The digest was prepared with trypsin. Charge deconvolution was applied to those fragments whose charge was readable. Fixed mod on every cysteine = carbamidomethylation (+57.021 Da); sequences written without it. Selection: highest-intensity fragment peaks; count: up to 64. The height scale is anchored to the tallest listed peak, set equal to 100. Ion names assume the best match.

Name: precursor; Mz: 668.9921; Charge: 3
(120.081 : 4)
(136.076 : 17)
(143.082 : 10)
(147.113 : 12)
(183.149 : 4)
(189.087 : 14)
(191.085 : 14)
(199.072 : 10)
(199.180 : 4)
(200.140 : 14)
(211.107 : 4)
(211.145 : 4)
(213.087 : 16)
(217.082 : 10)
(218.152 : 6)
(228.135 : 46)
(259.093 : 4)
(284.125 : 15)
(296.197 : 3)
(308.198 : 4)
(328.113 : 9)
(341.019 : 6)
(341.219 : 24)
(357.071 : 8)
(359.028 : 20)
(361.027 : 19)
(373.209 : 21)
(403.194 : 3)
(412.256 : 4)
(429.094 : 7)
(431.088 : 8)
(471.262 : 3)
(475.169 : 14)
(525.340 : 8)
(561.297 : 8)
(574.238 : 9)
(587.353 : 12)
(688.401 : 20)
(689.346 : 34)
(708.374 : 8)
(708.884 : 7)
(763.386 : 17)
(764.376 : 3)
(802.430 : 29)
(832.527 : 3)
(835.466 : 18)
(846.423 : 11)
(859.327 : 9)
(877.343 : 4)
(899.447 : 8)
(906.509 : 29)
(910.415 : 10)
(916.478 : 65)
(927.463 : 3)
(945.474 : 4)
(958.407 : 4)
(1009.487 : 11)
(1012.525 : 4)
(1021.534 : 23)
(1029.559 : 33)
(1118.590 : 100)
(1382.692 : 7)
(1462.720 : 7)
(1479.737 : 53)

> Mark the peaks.
y1 147.113
a2 189.087
b2-H2O 199.072
y2-H2O 200.140
b2 217.082
y2 218.152
b3-H2O 328.113
internal-INI 341.219
b4 475.169
b5 574.238
y6 689.346
y7 802.430
b8-H2O 859.327
b8 877.343
y8-NH3 899.447
y8 916.478
y17^2+ 945.474
b9-H2O 958.407
y9-NH3 1012.525
y9 1029.559

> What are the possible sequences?
DTEEVTDSVINIENEVAK
Confidence: 99%
Close rivals: nothing close